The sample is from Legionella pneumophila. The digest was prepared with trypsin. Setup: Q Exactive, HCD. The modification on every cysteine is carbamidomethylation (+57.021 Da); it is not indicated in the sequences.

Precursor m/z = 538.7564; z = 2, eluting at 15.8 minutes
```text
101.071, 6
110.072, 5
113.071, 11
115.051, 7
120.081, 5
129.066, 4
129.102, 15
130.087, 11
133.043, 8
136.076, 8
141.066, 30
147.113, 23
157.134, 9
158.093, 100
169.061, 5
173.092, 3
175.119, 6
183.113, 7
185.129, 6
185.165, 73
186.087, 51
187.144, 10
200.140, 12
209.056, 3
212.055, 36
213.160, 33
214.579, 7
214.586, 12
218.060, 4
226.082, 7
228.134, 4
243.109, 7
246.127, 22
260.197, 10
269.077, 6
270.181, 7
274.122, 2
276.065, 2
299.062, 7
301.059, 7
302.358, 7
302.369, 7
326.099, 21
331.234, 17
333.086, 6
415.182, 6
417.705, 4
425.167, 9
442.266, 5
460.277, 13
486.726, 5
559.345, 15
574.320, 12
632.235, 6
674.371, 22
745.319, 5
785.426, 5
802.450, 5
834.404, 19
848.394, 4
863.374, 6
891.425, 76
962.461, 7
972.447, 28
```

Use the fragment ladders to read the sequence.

The precursor appears at m/z 538.7564 with charge 2+; its neutral mass is 1075.498 Da.

The y series goes from the C-terminus, and its starting value is water plus a proton (19.018):
y1 147.113: +128.095 = K
y2 260.197: +113.084 = L/I
y3 331.234: +71.037 = A
y4 460.277: +129.043 = E
y5 559.345: +99.068 = V
y6 674.371: +115.026 = D
y7 834.404: +160.033 = C(+57.02)
y8 891.425: +57.021 = G
y9 962.461: +71.036 = A
Remainder from the last y ion to MH+: 114.04 = N

b ladder, starting at 1.007 for a proton, read from the N-terminus:
b2 186.087: +185.080 = a mass that would fit A + N, or G + Q
b3 243.109: +57.022 = G

The match is the peptide NAGCDVEALK. Its calculated mass is 1075.497 Da. The masses do not tell L from I, so that choice is not read from the ladders.

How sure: 99%
Fragment annotation: 101.071 -> int. AG-CO, 129.066 -> int. AG, 129.102 -> y1-H2O, 130.087 -> y1-NH3, 133.043 -> imm. C(cam), 147.113 -> y1, 157.134 -> int. AL-CO, 158.093 -> a2, 169.061 -> b2-NH3, 185.129 -> int. AL, 186.087 -> b2, 218.060 -> int. GC, 226.082 -> b3-NH3, 243.109 -> b3, 260.197 -> y2, 276.065 -> int. CD, 331.234 -> y3, 333.086 -> int. GCD, 415.182 -> int. DVEA, 417.705 -> y7 2+, 442.266 -> y4-H2O, 460.277 -> y4, 559.345 -> y5, 674.371 -> y6, 834.404 -> y7, 891.425 -> y8, 962.461 -> y9